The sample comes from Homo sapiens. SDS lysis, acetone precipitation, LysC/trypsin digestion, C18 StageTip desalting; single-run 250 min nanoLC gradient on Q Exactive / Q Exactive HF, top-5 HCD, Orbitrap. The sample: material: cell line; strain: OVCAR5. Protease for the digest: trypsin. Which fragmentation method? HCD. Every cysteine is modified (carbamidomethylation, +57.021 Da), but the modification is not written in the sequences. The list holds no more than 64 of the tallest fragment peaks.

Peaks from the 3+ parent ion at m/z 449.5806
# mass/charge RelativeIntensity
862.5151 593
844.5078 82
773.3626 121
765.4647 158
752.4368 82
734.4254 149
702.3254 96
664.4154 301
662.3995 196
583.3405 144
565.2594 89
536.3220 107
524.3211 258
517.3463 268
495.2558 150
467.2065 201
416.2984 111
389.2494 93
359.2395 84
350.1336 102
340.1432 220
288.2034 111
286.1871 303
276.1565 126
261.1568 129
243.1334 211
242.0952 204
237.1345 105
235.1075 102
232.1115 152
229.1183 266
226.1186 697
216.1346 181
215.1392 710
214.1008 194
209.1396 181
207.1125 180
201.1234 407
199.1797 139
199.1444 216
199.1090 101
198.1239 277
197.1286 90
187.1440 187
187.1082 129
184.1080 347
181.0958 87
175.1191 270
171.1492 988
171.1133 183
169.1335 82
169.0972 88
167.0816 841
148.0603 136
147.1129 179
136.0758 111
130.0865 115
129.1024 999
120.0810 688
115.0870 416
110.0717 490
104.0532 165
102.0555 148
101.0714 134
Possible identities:
1. QMPQPTFTLRK (99%)
Formula: C60H99N17O16S
Error: +1.7 ppm
Share of listed intensity explained: 30%
Protein's organism: Homo sapiens
Residues the ladder does not order: Q1-Q4, L9-R10
Peak identities: {"129.1024": "y1-H2O", "120.0810": "imm(F)", "862.5151": "y7", "286.1871": "y2-NH3", "664.4154": "y5", "517.3463": "y4", "242.0952": "b2-H2O", "467.2065": "b4-H2O", "147.1129": "y1", "104.0532": "imm(M)", "765.4647": "y6", "232.1115": "a2", "101.0714": "a1", "130.0865": "y1-NH3", "416.2984": "y3", "844.5078": "y7-H2O"}